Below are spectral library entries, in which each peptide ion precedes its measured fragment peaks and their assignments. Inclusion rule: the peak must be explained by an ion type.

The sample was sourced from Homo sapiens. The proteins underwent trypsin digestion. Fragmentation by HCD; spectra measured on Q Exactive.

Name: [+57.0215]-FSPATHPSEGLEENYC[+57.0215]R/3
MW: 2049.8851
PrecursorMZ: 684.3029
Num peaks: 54
102.055 3 imm E
110.071 30 imm H
120.081 13 imm F
133.043 2 imm C(cam)
136.075 3 imm Y
141.102 3 PA-CO internal
157.097 2 SP-CO internal
167.081 2 SP-H2O internal
169.097 5 PA internal
175.119 7 y1
177.102 100 a1
185.092 3 SP internal
211.118 8 TH-CO internal
221.103 2 TH-H2O internal
235.118 8 HP internal
239.113 8 TH internal
252.133 4 PAT-H2O internal
264.133 18 a2
270.144 6 PAT internal
292.128 14 b2
296.122 1 PSE-H2O internal
310.150 2 ATH internal
314.133 1 PSE internal
318.122 3 y2-NH3
335.149 4 y2
371.156 1 y5(2+)
389.191 8 b7-H2O(2+)
407.203 17 PATH internal
498.213 4 y3
612.255 10 y4
677.289 7 y11(2+)
720.328 2 b13(2+)
723.283 1 y5-H2O
724.272 1 y5-NH3
736.813 8 y12-H2O(2+)
741.297 10 y5
745.819 5 y12(2+)
777.351 3 b14(2+)
796.337 2 y13(2+)
831.860 2 y14(2+)
852.326 1 y6-H2O
870.339 9 y6
871.881 3 y15-NH3(2+)
880.388 21 y15(2+)
923.903 3 y16(2+)
983.423 2 y7
1040.444 10 y8
1169.488 4 y9
1238.508 1 y10-H2O
1256.519 7 y10
1335.564 3 y11-H2O
1336.554 3 y11-NH3
1353.572 47 y11
1490.631 1 y12
Certainty: fairly confident

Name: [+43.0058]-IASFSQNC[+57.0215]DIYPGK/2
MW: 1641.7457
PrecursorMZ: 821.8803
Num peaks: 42
101.071 5 imm Q
120.081 27 imm F
127.087 5 PG-CO internal
129.102 43 a1
130.086 7 y1-NH3
133.043 2 imm C(cam)
136.076 34 imm Y
147.113 18 y1
155.081 7 PG internal
157.097 23 b1
159.076 3 AS internal
186.123 5 y2-H2O
187.106 3 y2-NH3
201.123 6 DI-CO internal
204.134 21 y2
207.113 7 SF-CO internal
216.098 4 SQ internal
228.134 19 b2
229.117 3 DI internal
235.107 6 SF internal
243.110 3 QN internal
261.124 2 YP internal
275.081 3 NC[+57.0215] internal
283.176 6 y3-H2O
297.156 25 b3-H2O
301.187 100 y3
315.166 8 b3
318.144 2 YPG internal
390.107 5 NC[+57.0215]D internal
444.224 7 b4-H2O
446.242 4 y4-H2O
464.251 32 y4
518.165 3 QNC[+57.0215]D internal
577.332 3 y5
692.368 4 y6
791.372 3 b7
966.432 7 y8
1077.470 3 y9-NH3
1094.495 3 y9
1181.527 10 y10
1328.602 2 y11
1415.619 4 y12
Certainty: fairly confident